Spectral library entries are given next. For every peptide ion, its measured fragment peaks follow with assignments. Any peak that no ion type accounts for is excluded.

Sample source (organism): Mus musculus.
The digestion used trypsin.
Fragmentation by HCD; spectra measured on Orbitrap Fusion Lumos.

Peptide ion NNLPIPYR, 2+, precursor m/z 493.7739
136.075: 6 imm. Y
175.119: 29 y1
212.066: 15 b2-NH3
229.093: 52 b2
342.177: 22 b3
418.207: 5 y3-NH3
422.202: 10 b4-NH3
435.234: 22 y3
439.230: 49 b4
645.372: 100 y5
758.457: 13 y6
Probability correct: 95%

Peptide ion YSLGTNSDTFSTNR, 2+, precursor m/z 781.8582
136.076: 39 imm. Y
251.103: 27 b2
477.246: 24 y4
725.356: 32 y6
927.422: 49 y8
1041.468: 32 y9
1142.513: 25 y10
1199.523: 100 y11
Probability correct: 99%

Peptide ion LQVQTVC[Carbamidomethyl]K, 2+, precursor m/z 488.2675
129.102: 47 y1-H2O
130.086: 10 y1-NH3
147.113: 45 y1
214.155: 5 a2
225.123: 16 b2-NH3
242.150: 64 b2
307.143: 33 y2
406.210: 17 y3
422.720: 20 y7-H2O^2
507.258: 22 y4
618.297: 16 y5-NH3
635.320: 27 y5
734.385: 100 y6
845.415: 22 y7-NH3
862.444: 13 y7
Probability correct: 99%